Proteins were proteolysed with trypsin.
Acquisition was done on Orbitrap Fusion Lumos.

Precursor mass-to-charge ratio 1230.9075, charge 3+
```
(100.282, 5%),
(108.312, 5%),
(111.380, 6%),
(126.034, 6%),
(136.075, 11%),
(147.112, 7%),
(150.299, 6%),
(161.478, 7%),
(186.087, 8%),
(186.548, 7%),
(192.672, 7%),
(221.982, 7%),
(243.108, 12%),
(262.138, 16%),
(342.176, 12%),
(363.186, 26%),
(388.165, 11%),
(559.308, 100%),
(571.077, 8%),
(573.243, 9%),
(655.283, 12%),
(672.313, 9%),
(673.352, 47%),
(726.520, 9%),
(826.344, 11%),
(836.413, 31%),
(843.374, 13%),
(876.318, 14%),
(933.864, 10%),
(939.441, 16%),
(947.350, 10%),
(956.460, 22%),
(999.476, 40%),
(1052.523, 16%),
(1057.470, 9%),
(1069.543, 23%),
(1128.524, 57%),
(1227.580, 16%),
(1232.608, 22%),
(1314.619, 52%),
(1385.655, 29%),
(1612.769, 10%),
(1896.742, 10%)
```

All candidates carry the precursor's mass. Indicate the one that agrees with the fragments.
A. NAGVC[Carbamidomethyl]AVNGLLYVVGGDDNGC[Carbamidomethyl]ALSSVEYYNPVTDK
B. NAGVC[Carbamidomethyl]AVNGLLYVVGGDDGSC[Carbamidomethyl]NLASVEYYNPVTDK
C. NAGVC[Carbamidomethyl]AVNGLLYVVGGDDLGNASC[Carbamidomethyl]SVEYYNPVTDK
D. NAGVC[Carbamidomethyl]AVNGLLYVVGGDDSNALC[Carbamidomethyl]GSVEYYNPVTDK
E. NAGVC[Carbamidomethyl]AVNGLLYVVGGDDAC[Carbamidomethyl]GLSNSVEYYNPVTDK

B fits best.

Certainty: confident
What each peak is: 136.075 -> imm Y, 147.112 -> y1, 186.087 -> b2, 243.108 -> b3, 262.138 -> y2, 342.176 -> b4, 363.186 -> y3, 388.165 -> int(C[Carbamidomethyl]NL), 559.308 -> y5, 573.243 -> b6, 655.283 -> b7-NH3, 672.313 -> b7, 673.352 -> y6, 826.344 -> b9-NH3, 836.413 -> y7, 843.374 -> b9, 939.441 -> b10-NH3, 956.460 -> b10, 999.476 -> y8, 1052.523 -> b11-NH3, 1069.543 -> b11, 1128.524 -> y9, 1227.580 -> y10, 1232.608 -> b12, 1314.619 -> y11, 1385.655 -> y12, 1612.769 -> y14